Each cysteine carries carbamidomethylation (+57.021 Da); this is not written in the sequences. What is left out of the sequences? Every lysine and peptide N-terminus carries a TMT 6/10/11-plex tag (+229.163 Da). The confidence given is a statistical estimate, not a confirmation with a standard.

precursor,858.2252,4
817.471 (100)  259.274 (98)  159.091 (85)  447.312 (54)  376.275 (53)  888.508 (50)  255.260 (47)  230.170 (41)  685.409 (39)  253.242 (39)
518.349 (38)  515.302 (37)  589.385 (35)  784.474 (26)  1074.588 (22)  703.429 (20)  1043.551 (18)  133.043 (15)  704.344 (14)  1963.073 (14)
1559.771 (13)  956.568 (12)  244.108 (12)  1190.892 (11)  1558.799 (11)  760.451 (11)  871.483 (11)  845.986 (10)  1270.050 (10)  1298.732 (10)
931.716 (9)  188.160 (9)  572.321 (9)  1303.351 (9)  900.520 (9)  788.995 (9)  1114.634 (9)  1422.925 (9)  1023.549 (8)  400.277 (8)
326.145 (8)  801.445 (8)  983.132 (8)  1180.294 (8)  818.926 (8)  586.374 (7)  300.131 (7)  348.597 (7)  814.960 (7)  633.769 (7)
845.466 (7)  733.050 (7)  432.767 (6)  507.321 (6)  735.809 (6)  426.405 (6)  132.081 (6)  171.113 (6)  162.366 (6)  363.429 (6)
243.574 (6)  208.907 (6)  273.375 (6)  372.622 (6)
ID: AVDGIVGSDKIDAVLCVAGGWAGGNAAAK
Assignment confidence: secure
Modified residues: only the fixed ones; Precursor mass error: +0.7 ppm; Matched intensity: 60%; Bonds covered: 17 of 28; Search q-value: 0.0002; Protein's organism: Mytilus galloprovincialis; Measured neutral mass: 3428.872 Da
Labelled peaks:
* 133.043 = imm(C(cam))
* 159.091 = imm(W)
* 171.113 = internal GI
* 230.170 = tag ion
* 244.108 = internal GW
* 300.131 = internal AGGN
* 376.275 = y1
* 400.277 = b2
* 447.312 = y2
* 515.302 = b3
* 518.349 = y3
* 572.321 = b4
* 586.374 = internal DKI
* 589.385 = y4
* 685.409 = b5
* 703.429 = y5
* 760.451 = y6
* 784.474 = b6
* 814.960 = b12++
* 817.471 = y7
* 871.483 = y8-NH3
* 888.508 = y8
* 956.568 = b15++
* 1043.551 = b9
* 1074.588 = y9

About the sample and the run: The biological material was derived from Mytilus galloprovincialis. Recorded for this sample: run type: fraction series; material: gills; mixed conditions: control, solvent control (acetone) and TDCPP 10 µg/L at 7 and 28 days; extract: high pH reversed-phase peptide fraction; fraction: fraction 7. Enzyme used for proteolysis: trypsin. Run on LTQ Orbitrap Elite.